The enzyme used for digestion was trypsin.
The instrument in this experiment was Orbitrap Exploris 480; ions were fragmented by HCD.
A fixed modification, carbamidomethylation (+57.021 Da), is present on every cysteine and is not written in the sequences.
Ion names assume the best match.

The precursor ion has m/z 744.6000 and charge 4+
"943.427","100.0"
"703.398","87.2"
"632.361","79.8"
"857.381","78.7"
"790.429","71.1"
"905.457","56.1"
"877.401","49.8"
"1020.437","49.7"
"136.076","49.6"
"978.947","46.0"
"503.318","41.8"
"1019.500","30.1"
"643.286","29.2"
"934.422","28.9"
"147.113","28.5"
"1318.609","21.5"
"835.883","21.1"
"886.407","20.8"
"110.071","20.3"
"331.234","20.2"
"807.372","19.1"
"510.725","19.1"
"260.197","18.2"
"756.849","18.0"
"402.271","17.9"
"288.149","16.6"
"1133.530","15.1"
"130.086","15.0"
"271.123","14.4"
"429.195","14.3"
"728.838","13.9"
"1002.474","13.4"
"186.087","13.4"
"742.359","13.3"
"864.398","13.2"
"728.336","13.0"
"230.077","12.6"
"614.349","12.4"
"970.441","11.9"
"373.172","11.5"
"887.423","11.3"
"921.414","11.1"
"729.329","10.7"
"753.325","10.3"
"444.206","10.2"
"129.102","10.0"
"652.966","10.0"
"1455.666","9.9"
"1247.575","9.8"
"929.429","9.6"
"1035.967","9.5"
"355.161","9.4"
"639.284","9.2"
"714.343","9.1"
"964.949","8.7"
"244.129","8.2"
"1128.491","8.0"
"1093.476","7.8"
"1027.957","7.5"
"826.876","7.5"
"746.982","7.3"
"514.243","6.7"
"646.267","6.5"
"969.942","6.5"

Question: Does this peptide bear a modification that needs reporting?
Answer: No.

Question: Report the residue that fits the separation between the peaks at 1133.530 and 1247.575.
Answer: Difference 114.045, in line with asparagine (N) (residue mass 114.043).

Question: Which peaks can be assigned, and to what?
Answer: H immonium 110.071; y1-H2O 129.102; y1-NH3 130.086; Y immonium 136.076; y1 147.113; internal NA 186.087; internal ND 230.077; internal TAA 244.129; y2 260.197; b2-NH3 271.123; b2 288.149; y3 331.234; internal AETA 373.172; y4 402.271; b7²⁺ 429.195; y5 503.318; b8²⁺ 510.725; b4 514.243; y6-H2O 614.349; y6 632.361; b5 643.286; b18³⁺ 652.966; y7 703.398; b12²⁺ 728.336; b12²⁺ isotope 728.838; b20³⁺ 729.329; b6 742.359; b13²⁺ 756.849; y8 790.429; b14²⁺ 807.372; b15-H2O²⁺ 826.876; b15²⁺ 835.883; b7 857.381; y25³⁺ 864.398; b16-H2O²⁺ 877.401; b16²⁺ 886.407; y9 905.457; b17-H2O²⁺ 934.422; b17²⁺ 943.427; b18-H2O²⁺ 969.942; b18-NH3²⁺ 970.441; b18²⁺ 978.947; y10-NH3 1002.474; y10 1019.500; b8 1020.437; b19²⁺ 1035.967; b20²⁺ 1093.476; b21-NH3²⁺ 1128.491; b9 1133.530; b10 1247.575; b11 1318.609; b12 1455.666

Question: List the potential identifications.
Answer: MRPEEVDYINAHGTGTNANDSAETAAIK - almost certain, 99%

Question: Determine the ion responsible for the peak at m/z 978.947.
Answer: Peak m/z 978.947 -> b18²⁺: the first 18 residues (MRPEEVDYINAHGTGTNA), charge 2+.

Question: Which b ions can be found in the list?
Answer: b2, b4, b5, b6, b7, b8, b9, b10, b11, b12, b13, b14, b15, b16, b17, b18, b19 and b20.

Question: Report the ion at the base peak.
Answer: That's b17²⁺ at m/z 943.427, in other words the first 17 residues (MRPEEVDYINAHGTGTN), charge 2+.

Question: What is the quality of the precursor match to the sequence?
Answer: The calculated value is m/z 744.6004, and the resulting error is -0.6 ppm.